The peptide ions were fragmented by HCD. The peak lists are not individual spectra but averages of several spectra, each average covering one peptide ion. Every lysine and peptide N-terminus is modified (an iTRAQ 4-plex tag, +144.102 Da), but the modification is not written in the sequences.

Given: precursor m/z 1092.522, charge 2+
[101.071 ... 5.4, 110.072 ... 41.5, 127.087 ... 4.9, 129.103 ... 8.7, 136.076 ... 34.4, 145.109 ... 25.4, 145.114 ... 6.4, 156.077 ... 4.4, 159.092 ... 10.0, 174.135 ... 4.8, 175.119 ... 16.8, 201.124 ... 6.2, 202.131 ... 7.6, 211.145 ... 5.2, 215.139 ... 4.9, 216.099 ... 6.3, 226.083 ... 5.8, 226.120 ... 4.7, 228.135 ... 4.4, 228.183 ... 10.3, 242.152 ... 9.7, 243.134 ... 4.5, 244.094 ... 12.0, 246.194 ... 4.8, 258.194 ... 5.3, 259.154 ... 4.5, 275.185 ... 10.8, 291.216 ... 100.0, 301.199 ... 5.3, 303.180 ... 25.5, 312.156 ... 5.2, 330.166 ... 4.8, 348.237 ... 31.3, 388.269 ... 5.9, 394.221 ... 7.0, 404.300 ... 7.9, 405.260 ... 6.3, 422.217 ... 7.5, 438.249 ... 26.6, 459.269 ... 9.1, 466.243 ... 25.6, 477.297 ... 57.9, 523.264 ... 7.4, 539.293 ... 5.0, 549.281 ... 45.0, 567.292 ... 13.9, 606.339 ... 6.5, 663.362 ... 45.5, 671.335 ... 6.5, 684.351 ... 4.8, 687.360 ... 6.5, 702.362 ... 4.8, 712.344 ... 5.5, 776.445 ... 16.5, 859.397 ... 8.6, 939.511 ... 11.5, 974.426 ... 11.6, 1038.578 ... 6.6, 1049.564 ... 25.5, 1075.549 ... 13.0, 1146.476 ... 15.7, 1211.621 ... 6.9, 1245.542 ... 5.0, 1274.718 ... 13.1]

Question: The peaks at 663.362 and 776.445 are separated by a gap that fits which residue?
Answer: Delta = 113.083; match: leucine or isoleucine (L/I) (residue mass 113.084).

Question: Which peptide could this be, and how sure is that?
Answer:
#1 GTYTYEDGDVYIGEWK [almost certain, 99%]

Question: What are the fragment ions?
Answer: 291.216 [y1 +K], 477.297 [y2 +W], 606.339 [y3 +E], 663.362 [y4 +G], 776.445 [y5 +I], 939.511 [y6 +Y], 1038.578 [y7 +V], 202.131 [b1 +G], 303.180 [b2 +T], 466.243 [b3 +Y], 567.292 [b4 +T], 859.397 [b6 +YE], 974.426 [b7 +D], 1146.476 [b9 +GD], 1245.542 [b10 +V], 549.281 [b4-18], 712.344 [b5-18], 174.135 [a1], 275.185 [a2], 438.249 [a3], 539.293 [a4], 136.076 [Y immonium], 159.092 [W immonium], 145.109 [tag ion]

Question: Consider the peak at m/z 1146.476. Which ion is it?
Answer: Ion: b9. m/z: 1146.476. Corresponds to the first 9 residues (GTYTYEDGD), charge 1+.

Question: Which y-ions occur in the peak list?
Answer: y1, y2, y3, y4, y5, y6 and y7.